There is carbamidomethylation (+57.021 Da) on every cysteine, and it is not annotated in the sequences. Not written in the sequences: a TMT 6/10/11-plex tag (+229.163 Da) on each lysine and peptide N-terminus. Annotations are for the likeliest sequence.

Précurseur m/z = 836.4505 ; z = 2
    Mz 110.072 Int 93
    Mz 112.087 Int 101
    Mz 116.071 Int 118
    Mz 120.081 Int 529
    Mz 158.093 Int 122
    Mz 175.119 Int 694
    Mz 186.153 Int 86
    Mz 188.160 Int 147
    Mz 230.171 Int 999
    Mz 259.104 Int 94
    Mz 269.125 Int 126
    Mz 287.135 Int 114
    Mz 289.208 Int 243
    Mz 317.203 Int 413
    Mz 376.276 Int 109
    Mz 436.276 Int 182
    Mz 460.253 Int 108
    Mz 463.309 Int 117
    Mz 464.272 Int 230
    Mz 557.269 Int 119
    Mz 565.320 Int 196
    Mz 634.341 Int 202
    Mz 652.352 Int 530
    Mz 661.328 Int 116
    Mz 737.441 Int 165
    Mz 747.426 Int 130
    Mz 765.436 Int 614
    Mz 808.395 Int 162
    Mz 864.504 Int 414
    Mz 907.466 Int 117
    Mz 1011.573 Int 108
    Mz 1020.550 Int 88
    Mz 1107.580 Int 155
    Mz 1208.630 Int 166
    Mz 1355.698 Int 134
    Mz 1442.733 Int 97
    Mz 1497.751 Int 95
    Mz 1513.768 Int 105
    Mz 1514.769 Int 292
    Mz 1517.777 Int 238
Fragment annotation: 112.087 imm. R-NH3 | 120.081 imm. F | 158.093 y_1-NH3+ | 175.119 y_1+ | 230.171 intact tag | 259.104 int(SNG) | 287.135 y_2-NH3+ | 289.208 a_1+ | 317.203 b_1+ | 436.276 a_2+ | 460.253 y_4+ | 464.272 b_2+ | 557.269 y_5-NH3+ | 565.320 b_3+ | 634.341 b_4-H2O+ | 652.352 b_4+ | 661.328 y_6+ | 737.441 a_5+ | 747.426 b_5-H2O+ | 765.436 b_5+ | 808.395 y_7+ | 864.504 b_6+ | 907.466 y_8+ | 1011.573 b_7+ | 1020.550 y_9+ | 1107.580 y_10+ | 1208.630 y_11+ | 1355.698 y_12+
Putative peptide: SFTSLVFSNGVER (0.99)
Modified residues: only the fixed ones; Chemical formula: C72[13C]4H119N18[15N]O23; Error: +2.0 ppm; Bond coverage: 9 of 12; Protein match: Titin (Ttn, A2ASS6); Protein positions: 32870-32882

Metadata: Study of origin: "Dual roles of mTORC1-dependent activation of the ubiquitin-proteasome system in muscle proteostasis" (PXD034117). The specimen is from Mus musculus. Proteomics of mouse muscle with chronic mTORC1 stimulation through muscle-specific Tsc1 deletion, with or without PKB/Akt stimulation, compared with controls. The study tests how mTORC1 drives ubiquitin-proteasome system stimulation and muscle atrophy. Sample details: material: skeletal muscle. Digest: trypsin. For these measurements the instrument was Q Exactive HF.